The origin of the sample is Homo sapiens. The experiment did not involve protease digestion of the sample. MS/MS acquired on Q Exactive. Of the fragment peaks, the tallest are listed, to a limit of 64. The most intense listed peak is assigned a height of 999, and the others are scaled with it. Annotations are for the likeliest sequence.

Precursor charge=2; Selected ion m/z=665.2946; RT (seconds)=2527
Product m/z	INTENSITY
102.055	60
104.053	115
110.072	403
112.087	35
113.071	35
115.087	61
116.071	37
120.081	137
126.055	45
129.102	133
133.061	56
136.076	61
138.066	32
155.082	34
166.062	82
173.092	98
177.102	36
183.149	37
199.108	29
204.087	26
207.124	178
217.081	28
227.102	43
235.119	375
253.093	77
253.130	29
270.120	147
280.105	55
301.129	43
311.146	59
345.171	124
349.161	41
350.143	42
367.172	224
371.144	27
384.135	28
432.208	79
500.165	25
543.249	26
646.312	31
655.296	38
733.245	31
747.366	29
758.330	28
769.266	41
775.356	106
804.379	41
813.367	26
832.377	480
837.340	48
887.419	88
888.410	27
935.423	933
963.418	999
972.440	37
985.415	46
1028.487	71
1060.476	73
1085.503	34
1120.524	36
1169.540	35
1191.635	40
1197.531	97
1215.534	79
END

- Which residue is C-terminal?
  It is asparagine (N).

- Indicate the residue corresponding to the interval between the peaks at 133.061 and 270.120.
  Gap 137.059: histidine (H), residue mass 137.059.

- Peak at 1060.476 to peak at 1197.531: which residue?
  That is a gap of 137.055, so it matches histidine (H) (residue mass 137.059).

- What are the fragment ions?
  102.055  immonium E
104.053  immonium M
110.072  immonium H
112.087  immonium R-NH3
120.081  immonium F
133.061  y1
155.082  int. PG
207.124  int. PH-CO
235.119  int. PH
253.093  y2-NH3
270.120  y2
345.171  b3
349.161  y3-H2O
350.143  y3-NH3
367.172  y3
646.312  b6
747.366  a7
758.330  b7-NH3
775.356  b7
804.379  a8
832.377  b8
935.423  a9
963.418  b9
985.415  y9
1060.476  b10
1169.540  a11
1197.531  b11

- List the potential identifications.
  GMRPGFEGMPHN
Confidence in the match: 99%
Could also be: n/a